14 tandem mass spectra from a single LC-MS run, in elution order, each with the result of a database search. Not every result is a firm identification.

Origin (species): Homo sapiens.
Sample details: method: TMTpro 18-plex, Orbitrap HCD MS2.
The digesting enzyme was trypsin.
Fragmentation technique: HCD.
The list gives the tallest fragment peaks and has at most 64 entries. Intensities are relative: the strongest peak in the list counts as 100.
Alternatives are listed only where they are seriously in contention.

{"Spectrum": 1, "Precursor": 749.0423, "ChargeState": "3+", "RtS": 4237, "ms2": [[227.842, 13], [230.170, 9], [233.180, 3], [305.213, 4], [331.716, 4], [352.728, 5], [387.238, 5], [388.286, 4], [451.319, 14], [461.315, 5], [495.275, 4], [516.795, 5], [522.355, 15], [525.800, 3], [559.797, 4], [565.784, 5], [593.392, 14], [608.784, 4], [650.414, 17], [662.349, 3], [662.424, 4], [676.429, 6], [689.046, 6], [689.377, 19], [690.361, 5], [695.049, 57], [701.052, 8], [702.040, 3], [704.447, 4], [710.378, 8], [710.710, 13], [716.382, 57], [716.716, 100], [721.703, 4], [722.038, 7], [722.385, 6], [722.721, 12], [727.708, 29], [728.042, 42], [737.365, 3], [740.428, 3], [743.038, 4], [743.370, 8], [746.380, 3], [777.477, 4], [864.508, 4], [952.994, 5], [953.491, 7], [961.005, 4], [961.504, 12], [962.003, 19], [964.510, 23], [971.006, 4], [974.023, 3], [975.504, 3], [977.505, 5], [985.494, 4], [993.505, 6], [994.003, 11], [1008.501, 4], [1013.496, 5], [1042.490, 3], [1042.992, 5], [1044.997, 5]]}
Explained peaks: 716.716: p-98^3+ 13C; 716.382: p-98^3+; 728.042: p-64^3+ 13C; 727.708: p-64^3+; 522.355: y2; 593.392: y3; 451.319: y1; 743.370: p-17^3+; 676.429: y4-64; 461.315: b1; 352.728: b3^2+; 387.238: b4-98^2+; 305.213: intact tag; 743.038: p-18^3+; 559.797: b7-98^2+; 704.447: b3; 608.784: b7^2+; 495.275: b6-98^2+; 864.508: y6-64; 777.477: y5-64; 740.428: y4
Proposed peptide: [+304.2071]-RSRS[+79.9663]ESETSTM[+15.9949]AAK[+304.2071]
Chance of being right: 0.85
Next best: [+304.2071]-RSRSES[+79.9663]ETSTM[+15.9949]AAK[+304.2071] 0.10
Elemental formula: C75[13C]14H156N23[15N]4O35PS; Calculated monoisotopic mass: 2244.1067 Da; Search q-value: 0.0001

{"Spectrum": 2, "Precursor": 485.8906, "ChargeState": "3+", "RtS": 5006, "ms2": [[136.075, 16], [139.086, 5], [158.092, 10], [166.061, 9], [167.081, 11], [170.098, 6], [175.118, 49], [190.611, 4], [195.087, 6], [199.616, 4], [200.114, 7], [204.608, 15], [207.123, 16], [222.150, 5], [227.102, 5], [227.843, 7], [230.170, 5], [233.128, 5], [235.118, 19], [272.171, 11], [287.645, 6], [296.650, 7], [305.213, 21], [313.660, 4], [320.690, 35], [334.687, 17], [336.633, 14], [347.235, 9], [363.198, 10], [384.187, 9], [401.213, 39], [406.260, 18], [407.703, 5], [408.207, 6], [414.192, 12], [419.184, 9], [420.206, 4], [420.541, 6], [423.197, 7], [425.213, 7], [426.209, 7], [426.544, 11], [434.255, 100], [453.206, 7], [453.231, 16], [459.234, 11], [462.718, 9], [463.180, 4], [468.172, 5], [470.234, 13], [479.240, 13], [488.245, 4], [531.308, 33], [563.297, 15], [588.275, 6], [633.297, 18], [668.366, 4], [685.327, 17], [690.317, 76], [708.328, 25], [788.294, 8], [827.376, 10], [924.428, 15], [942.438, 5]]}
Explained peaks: 434.255: b1; 690.317: y6-98; 175.118: y1; 401.213: y3; 531.308: b2; 305.213: intact tag; 235.118: internal-PH; 406.260: a1; 633.297: y5-98; 334.687: b3^2+; 207.123: internal-PH-28; 136.075: imm. Y; 453.231: p-98^3+; 924.428: y8-98; 470.234: y4-98; 479.240: b6-98^2+; 414.192: y7-98^2+; 827.376: y7-98; 363.198: b4^2+; 158.092: y1-17; 384.187: y3-17; 462.718: y8-98^2+; 788.294: y6; 195.087: internal-HG; 227.102: internal-PE; 668.366: b3; 463.180: y7^2+
Proposed peptide: [+304.2071]-EPHGYS[+79.9663]PER
Chance of being right: 0.99
Elemental formula: C54[13C]7H92N15[15N]2O22P; Calculated monoisotopic mass: 1454.6516 Da

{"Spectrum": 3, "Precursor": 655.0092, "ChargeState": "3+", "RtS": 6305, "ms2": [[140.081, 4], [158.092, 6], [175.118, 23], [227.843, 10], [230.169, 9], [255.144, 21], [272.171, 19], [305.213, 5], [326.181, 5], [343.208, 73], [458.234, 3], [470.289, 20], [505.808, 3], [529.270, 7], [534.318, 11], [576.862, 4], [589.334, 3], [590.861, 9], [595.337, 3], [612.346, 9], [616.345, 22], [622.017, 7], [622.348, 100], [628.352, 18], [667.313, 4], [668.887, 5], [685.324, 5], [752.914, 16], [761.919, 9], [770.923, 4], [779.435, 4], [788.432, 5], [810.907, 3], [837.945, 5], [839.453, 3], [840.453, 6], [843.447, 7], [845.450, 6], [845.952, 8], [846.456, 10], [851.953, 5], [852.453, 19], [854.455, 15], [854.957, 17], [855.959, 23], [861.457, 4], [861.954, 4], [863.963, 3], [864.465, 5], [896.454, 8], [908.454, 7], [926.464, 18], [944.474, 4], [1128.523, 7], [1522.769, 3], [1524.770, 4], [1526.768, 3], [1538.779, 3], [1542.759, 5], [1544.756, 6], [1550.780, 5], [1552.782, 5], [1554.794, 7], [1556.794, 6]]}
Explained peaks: 622.348: p-98^3+; 343.208: y3; 175.118: y1; 255.144: y2-17; 470.289: b3^2+; 272.171: y2; 926.464: y10-98; 534.318: b5^2+; 761.919: b10-98^2+; 590.861: b6^2+; 1128.523: y12-98; 529.270: y5; 158.092: y1-17; 305.213: intact tag; 326.181: y3-17; 668.887: b8-98^2+; 685.324: y7-98; 810.907: b10^2+; 505.808: b4^2+; 458.234: y4
Proposed peptide: [+304.2071]-K[+304.2071]SDAGISS[+79.9663]ADAPR
Chance of being right: 0.65
Next best: [+304.2071]-K[+304.2071]SDAGIS[+79.9663]SADAPR 0.35

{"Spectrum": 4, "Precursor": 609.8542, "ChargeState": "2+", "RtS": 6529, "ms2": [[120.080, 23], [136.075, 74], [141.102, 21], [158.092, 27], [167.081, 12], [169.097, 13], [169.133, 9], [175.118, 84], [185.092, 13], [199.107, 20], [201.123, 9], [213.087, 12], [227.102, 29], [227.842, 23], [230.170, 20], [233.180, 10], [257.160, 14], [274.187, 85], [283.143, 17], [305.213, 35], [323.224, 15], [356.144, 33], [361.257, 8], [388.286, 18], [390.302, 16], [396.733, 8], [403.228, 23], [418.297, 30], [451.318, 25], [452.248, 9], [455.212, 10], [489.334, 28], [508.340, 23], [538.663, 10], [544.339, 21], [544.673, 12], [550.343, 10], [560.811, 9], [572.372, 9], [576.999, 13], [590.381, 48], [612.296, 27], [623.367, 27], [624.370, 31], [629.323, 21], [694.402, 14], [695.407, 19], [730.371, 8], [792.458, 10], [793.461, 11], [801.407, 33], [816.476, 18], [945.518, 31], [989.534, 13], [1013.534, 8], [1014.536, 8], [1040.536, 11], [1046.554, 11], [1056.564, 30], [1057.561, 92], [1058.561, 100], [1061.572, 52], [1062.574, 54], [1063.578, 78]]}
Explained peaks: 274.187: y2; 175.118: y1; 590.381: b3; 305.213: intact tag; 356.144: internal-PEE; 801.407: y7; 945.518: b6; 418.297: b1; 489.334: b2; 612.296: y5-17; 158.092: y1-17; 403.228: y3; 629.323: y5; 816.476: b5; 390.302: a1; 257.160: y2-17; 455.212: internal-PEEV; 572.372: b3-18; 730.371: y6
Proposed peptide: [+304.2071]-IATPEEVR
Chance of being right: 0.99
Elemental formula: C47[13C]7H92N12[15N]2O17; Calculated monoisotopic mass: 1217.6940 Da; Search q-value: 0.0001

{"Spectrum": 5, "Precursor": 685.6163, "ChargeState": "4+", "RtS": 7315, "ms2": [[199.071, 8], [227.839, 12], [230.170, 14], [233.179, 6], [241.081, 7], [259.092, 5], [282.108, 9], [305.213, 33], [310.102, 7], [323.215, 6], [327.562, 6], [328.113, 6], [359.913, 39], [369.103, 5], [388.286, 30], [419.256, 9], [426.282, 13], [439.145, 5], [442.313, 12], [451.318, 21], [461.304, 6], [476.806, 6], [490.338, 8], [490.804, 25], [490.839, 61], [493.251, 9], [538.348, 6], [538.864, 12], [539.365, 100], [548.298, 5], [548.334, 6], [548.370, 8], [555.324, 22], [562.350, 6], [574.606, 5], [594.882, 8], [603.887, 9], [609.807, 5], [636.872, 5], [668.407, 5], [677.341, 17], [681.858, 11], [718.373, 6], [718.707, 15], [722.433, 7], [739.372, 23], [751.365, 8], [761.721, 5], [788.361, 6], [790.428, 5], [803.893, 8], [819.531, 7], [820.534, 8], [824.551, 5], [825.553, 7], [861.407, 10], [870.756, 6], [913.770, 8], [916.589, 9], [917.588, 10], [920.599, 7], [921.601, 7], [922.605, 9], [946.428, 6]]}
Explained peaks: 305.213: intact tag; 451.318: y1; 677.341: b3; 419.256: b1; 722.433: y4; 538.348: y2; 548.298: b2; 790.428: b4
Proposed peptide: [+304.2071]-NEELQGNDSK[+304.2071]IT[+79.9663]PSSK[+304.2071]
Chance of being right: 0.75
Next best: [+304.2071]-NEELQGNDS[+79.9663]K[+304.2071]ITPSSK[+304.2071] 0.15

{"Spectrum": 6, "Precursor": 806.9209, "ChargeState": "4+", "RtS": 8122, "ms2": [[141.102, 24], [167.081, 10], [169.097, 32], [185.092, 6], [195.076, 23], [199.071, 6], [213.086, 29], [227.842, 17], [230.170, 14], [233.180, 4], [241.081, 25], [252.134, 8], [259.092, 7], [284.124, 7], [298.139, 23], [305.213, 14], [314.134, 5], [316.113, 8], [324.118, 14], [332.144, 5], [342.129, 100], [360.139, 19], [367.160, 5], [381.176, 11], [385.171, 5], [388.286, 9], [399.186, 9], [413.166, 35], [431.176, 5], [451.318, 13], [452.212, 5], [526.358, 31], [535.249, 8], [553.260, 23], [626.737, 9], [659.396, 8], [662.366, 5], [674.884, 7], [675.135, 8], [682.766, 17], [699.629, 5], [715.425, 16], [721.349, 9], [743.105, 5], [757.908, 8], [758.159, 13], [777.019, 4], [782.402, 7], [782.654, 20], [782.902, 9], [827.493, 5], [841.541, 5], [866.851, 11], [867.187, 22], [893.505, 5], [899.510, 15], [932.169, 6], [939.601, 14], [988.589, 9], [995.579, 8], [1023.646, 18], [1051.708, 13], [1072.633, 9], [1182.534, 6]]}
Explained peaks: 342.129: b3-18; 413.166: b4-18; 526.358: y4^2+; 241.081: b2-18; 298.139: internal-PAE; 360.139: b3; 1023.646: y11-98^2+; 715.425: y11^3+; 939.601: y9-98^2+; 305.213: intact tag; 1051.708: y4; 451.318: y1; 399.186: internal-ETAP; 988.589: y9^2+; 1072.633: y11^2+; 659.396: y9^3+; 259.092: b2; 932.169: y17^3+; 332.144: a3; 431.176: b4; 841.541: y7-98^2+; 777.019: y6-98^2+
Proposed peptide: [+42.0106]-SETAPAETAT[+79.9663]PAPVEK[+304.2071]S[+79.9663]PAK[+304.2071]K[+304.2071]
Chance of being right: 0.70
Next best: [+42.0106]-SETAPAET[+79.9663]ATPAPVEK[+304.2071]S[+79.9663]PAK[+304.2071]K[+304.2071] 0.20

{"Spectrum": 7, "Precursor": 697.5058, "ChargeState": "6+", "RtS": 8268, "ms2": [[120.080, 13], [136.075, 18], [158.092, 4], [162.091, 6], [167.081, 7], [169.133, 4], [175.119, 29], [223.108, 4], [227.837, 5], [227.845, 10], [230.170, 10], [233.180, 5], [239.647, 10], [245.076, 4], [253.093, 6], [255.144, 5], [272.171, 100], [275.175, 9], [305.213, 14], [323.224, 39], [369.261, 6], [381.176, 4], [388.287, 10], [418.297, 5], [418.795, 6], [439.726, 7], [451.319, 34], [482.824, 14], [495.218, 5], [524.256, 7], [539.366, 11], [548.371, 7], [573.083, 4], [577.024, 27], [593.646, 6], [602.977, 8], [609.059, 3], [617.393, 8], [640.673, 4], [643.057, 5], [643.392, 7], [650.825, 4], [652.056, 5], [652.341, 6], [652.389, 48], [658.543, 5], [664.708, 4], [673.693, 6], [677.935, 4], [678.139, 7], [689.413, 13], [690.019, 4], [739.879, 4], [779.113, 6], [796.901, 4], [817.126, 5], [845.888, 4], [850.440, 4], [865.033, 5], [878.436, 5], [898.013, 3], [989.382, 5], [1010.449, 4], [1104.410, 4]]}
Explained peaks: 272.171: y2; 652.389: b12^3+; 175.119: y1; 577.024: b10^3+; 136.075: imm. Y; 305.213: intact tag; 482.824: b3^2+; 539.366: b4^2+; 524.256: y4; 652.341: internal-PVSRPD; 369.261: b1^2+; 418.795: b2^2+; 253.093: internal-HD; 865.033: b10^2+; 495.218: internal-EIHD; 255.144: y2-17; 245.076: internal-ED; 1010.449: y8; 158.092: y1-17
Proposed peptide: [+304.2071]-K[+304.2071]VQIPVSRPDPEPVSDNEEDSY[+79.9663]DEEIHDPR
Chance of being right: 0.40
Next best: [+304.2071]-K[+304.2071]VQIPVSRPDPEPVS[+79.9663]DNEEDSYDEEIHDPR 0.30; [+304.2071]-K[+304.2071]VQIPVSRPDPEPVSDNEEDS[+79.9663]YDEEIHDPR 0.15

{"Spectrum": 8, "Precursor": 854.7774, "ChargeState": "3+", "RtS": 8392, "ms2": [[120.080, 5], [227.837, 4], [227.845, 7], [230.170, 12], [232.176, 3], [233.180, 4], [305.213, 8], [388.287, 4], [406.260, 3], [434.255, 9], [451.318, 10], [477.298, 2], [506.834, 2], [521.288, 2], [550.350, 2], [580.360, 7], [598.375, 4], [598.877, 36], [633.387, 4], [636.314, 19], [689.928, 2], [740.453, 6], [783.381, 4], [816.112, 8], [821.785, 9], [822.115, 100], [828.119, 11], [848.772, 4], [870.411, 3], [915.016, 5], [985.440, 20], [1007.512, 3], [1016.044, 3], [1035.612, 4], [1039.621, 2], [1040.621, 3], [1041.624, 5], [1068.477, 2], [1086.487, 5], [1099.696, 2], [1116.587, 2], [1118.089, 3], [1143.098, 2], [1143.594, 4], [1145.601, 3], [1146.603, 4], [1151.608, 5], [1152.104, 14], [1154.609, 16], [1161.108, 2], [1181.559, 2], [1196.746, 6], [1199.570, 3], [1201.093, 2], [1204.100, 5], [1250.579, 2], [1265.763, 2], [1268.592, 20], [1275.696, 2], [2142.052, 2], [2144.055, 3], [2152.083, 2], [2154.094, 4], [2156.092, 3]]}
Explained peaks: 822.115: p-98^3+; 598.877: y5^2+; 1268.592: b9-98; 985.440: b6; 636.314: b3; 451.318: y1; 434.255: b1; 305.213: intact tag; 580.360: y2; 1196.746: y5; 740.453: y8-98^2+; 915.016: y11-98^2+; 120.080: imm. F; 1086.487: b7; 783.381: b4; 633.387: y6-98^2+; 848.772: p-18^3+; 1199.570: b8; 870.411: b5; 1016.044: y13-98^2+; 406.260: a1; 1007.512: b13-98^2+; 521.288: b2; 1068.477: b7-18; 689.928: y7-98^2+; 1265.763: y6-98; 1181.559: b8-18; 506.834: y3^2+; 1099.696: y4; 550.350: y4^2+
Proposed peptide: [+304.2071]-ESDFSDTLS[+79.9663]PSK[+304.2071]EK[+304.2071]
Chance of being right: 0.99
Elemental formula: C90[13C]21H180N19[15N]6O40P; Calculated monoisotopic mass: 2561.3084 Da; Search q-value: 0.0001

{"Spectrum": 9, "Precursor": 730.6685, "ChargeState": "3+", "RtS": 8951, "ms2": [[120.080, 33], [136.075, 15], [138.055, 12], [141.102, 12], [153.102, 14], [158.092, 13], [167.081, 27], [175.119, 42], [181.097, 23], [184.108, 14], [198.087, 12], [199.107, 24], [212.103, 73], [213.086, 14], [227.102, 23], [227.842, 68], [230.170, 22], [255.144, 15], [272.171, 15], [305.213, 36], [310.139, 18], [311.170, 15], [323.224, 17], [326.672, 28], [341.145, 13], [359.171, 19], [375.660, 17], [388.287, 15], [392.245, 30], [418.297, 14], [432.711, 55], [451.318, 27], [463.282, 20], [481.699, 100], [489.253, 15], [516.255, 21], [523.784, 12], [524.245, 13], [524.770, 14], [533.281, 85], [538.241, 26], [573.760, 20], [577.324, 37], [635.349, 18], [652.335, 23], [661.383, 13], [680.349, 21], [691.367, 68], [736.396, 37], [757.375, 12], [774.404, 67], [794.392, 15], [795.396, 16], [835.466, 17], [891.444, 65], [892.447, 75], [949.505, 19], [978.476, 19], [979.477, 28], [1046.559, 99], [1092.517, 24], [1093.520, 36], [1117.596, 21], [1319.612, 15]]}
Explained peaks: 533.281: y4; 691.367: b4; 774.404: b5-98; 891.444: y7; 175.119: y1; 577.324: b3; 305.213: intact tag; 120.080: imm. F; 392.245: b1; 1092.517: y9; 680.349: y5; 516.255: y4-17; 463.282: b2; 359.171: internal-PNF; 978.476: y8; 794.392: y6; 158.092: y1-17; 341.145: internal-PEN
Proposed peptide: [+304.2071]-SANNT[+79.9663]PENSPNFPNFR
Chance of being right: 0.99
Elemental formula: C85[13C]7H138N25[15N]2O33P; Calculated monoisotopic mass: 2188.9864 Da; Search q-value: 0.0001

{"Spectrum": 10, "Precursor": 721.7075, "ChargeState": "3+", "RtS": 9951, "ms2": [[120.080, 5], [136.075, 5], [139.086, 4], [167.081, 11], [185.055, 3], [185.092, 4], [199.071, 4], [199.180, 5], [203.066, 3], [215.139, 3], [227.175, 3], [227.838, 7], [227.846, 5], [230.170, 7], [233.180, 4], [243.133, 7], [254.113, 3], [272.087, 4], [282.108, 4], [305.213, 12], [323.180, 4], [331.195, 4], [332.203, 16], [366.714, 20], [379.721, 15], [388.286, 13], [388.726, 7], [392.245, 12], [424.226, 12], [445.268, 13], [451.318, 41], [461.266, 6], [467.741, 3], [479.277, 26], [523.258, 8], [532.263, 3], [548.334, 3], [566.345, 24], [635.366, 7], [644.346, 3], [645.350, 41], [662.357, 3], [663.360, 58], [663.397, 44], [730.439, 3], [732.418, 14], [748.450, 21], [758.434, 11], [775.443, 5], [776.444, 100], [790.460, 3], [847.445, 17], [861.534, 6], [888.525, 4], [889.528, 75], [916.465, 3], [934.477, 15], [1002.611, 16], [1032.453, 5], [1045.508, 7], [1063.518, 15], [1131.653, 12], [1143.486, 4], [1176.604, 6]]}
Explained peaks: 776.444: b5; 889.528: b6; 663.360: b4; 663.397: y3; 645.350: b4-18; 451.318: y1; 479.277: b2; 566.345: y2; 748.450: a5; 366.714: y4-98^2+; 847.445: y5-98; 1002.611: b7; 332.203: y3^2+; 1063.518: y7-98; 934.477: y6-98; 732.418: y4-98; 305.213: intact tag; 424.226: y5-98^2+; 392.245: b1; 1131.653: b8; 167.081: internal-SP-18; 758.434: b5-18; 635.366: a4; 243.133: internal-IE; 861.534: a6; 1176.604: y8-98; 461.266: b2-18; 199.180: internal-LL-28; 1032.453: y6; 185.092: internal-SP; 1143.486: y7-18; 185.055: internal-SD-18; 215.139: internal-IE-28; 227.175: internal-LL; 548.334: a3; 203.066: internal-SD; 467.741: y6-98^2+; 532.263: y7-98^2+
Proposed peptide: [+304.2071]-SSPSLLIESDS[+79.9663]PDK[+304.2071]
Chance of being right: 0.99
Elemental formula: C78[13C]14H154N17[15N]4O35P; Calculated monoisotopic mass: 2162.1005 Da; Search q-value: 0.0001

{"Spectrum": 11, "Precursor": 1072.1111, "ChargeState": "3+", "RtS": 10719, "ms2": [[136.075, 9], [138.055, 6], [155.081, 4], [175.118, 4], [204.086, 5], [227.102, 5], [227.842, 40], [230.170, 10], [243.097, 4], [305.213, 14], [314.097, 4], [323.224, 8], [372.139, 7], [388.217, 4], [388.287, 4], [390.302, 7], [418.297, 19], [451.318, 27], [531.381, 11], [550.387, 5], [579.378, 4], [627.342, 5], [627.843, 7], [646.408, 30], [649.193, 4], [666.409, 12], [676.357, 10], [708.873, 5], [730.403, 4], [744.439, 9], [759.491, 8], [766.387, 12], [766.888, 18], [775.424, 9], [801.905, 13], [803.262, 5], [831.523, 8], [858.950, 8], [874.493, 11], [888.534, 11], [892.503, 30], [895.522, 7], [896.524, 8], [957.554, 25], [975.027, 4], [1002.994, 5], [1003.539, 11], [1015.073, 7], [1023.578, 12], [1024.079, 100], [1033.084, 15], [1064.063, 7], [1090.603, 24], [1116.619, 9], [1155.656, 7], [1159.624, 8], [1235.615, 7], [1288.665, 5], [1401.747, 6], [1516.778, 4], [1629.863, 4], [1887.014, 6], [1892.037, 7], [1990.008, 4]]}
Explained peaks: 766.888: b10^2+ 13C; 305.213: intact tag; 801.905: b11^2+; 766.387: b10^2+; 1003.539: b6; 874.493: b5; 676.357: b3; 136.075: imm. Y; 1116.619: b7; 775.424: b4; 627.843: b8^2+ 13C; 627.342: b8^2+; 708.873: b9^2+; 803.262: y8-98; 649.193: y6-98
Proposed peptide: [+304.2071]-ENQVVELHYDAIC[+57.0215]QYM[+15.9949]GPS[+79.9663]DTDDD
Chance of being right: 0.50
Next best: [+304.2071]-ENQVVELHYDAIC[+57.0215]QYM[+15.9949]GPSDT[+79.9663]DDD 0.30; [+304.2071]-ENQVVELHYDAIC[+57.0215]QY[+79.9663]M[+15.9949]GPSDTDDD 0.10

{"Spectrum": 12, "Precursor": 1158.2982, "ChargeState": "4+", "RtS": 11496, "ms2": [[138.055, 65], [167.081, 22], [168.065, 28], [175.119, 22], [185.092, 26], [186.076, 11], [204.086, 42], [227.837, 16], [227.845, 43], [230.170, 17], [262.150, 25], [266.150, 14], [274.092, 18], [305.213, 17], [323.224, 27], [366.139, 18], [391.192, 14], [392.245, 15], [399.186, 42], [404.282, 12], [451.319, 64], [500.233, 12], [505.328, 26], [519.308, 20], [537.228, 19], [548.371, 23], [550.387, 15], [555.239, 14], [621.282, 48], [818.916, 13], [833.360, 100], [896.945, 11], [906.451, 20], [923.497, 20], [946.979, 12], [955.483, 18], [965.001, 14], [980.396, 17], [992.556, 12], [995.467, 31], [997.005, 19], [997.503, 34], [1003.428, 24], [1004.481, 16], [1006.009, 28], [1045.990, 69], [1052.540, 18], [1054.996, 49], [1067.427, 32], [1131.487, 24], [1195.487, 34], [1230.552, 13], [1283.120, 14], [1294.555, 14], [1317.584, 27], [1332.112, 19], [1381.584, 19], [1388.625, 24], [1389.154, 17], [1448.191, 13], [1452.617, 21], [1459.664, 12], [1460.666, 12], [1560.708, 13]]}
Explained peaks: 833.360: y7; 1045.990: b16-18^2+; 1054.996: b16^2+; 621.282: y5; 399.186: internal-PSVD; 1195.487: y10; 1067.427: y9; 995.467: b15-18^2+; 1006.009: b16-98^2+; 1317.584: y12-64; 185.092: internal-PS; 262.150: y2; 1131.487: y10-64; 1003.428: y9-64; 1388.625: y13-64; 175.119: y1; 167.081: internal-PS-18; 1452.617: y13; 519.308: b2; 1381.584: y12; 1332.112: b22-18^2+; 955.483: b15-98^2+; 980.396: y8; 305.213: intact tag; 1389.154: b23-17^2+; 1004.481: b15^2+; 1294.555: y11; 391.192: y3; 1560.708: y15-64; 818.916: b12-98^2+; 1230.552: y11-64; 992.556: b6; 1460.666: y14-64 13C; 1459.664: y14-64; 404.282: b1
Proposed peptide: [+304.2071]-VDM[+15.9949]GLRPVS[+79.9663]YTDSSVTPSVDSSIVLTAASVQSM[+15.9949]PDTEESR
Chance of being right: 0.50
Next best: [+304.2071]-VDM[+15.9949]GLRPVSYT[+79.9663]DSSVTPSVDSSIVLTAASVQSM[+15.9949]PDTEESR 0.25; [+304.2071]-VDM[+15.9949]GLRPVSYTDS[+79.9663]SVTPSVDSSIVLTAASVQSM[+15.9949]PDTEESR 0.05; [+304.2071]-VDM[+15.9949]GLRPVSYTDSS[+79.9663]VTPSVDSSIVLTAASVQSM[+15.9949]PDTEESR 0.05

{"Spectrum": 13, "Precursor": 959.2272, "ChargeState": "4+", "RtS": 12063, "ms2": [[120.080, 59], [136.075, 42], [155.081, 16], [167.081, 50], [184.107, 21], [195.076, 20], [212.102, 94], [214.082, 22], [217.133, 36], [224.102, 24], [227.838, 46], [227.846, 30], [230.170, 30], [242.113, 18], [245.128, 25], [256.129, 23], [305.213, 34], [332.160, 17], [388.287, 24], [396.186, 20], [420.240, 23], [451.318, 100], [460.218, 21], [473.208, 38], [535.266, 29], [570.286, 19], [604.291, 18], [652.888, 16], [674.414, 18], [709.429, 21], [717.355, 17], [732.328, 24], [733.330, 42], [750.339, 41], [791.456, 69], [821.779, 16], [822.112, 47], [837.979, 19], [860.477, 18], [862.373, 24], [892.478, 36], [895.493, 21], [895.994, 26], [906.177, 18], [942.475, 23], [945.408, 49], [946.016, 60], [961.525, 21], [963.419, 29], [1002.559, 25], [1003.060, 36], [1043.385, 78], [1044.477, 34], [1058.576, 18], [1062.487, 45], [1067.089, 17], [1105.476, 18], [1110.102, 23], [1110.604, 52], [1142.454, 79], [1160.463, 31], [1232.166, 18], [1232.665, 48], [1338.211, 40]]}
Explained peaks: 451.318: y1; 1142.454: b7-18; 1043.385: b6-18; 946.016: y10^2+; 120.080: imm. F; 1110.604: y13^2+ 13C; 1232.665: y15^2+ 13C; 822.112: y15^3+ 13C; 1062.487: b7-98; 733.330: b4-98; 136.075: imm. Y; 1003.060: y11^2+ 13C; 305.213: intact tag; 1160.463: b7; 963.419: b6-98; 535.266: b2; 895.994: y9^2+ 13C; 1002.559: y11^2+; 862.373: b5-98; 1110.102: y13^2+; 420.240: b1; 895.493: y9^2+; 460.218: internal-PFSQ; 709.429: y6^2+; 837.979: y8^2+; 604.291: b3-98; 1232.166: y15^2+; 332.160: internal-PFS; 821.779: y15^3+; 652.888: y5^2+
Proposed peptide: [+304.2071]-DDS[+79.9663]EETVPNPFSQLTDQELEEYK[+304.2071]K[+304.2071]
Chance of being right: 0.99
Elemental formula: C146[13C]21H261N32[15N]6O61P; Calculated monoisotopic mass: 3832.8754 Da; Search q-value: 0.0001

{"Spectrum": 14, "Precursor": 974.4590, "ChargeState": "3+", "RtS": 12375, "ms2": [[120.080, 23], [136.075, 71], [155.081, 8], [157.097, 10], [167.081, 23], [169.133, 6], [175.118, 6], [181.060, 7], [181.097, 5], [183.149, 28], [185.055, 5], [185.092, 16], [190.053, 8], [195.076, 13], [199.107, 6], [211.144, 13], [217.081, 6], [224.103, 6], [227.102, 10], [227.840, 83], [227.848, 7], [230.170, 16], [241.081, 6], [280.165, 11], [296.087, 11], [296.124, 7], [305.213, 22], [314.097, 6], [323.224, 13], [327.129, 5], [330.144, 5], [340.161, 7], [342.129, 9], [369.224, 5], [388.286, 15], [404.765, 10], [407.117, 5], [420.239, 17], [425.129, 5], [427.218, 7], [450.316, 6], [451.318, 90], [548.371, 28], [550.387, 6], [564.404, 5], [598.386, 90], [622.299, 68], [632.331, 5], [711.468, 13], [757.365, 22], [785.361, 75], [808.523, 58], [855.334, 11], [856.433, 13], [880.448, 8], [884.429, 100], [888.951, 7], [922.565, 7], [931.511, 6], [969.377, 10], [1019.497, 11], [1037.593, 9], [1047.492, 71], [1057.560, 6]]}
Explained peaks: 884.429: b5; 598.386: y2; 451.318: y1; 785.361: b4; 1047.492: b6; 136.075: imm. Y; 622.299: b3; 808.523: y4; 183.149: internal-PI-28; 120.080: imm. F; 305.213: intact tag; 757.365: a4; 420.239: b1; 211.144: internal-PI; 856.433: a5; 711.468: y3; 1019.497: a6; 404.765: y4^2+; 1037.593: y6; 922.565: y5; 888.951: y13-98^2+; 217.081: internal-ES; 327.129: internal-DNP; 632.331: y8-18^2+
Proposed peptide: [+304.2071]-DSDYVYPS[+79.9663]LESDEDNPIFK[+304.2071]
Chance of being right: 0.55
Next best: [+304.2071]-DSDYVYPSLES[+79.9663]DEDNPIFK[+304.2071] 0.40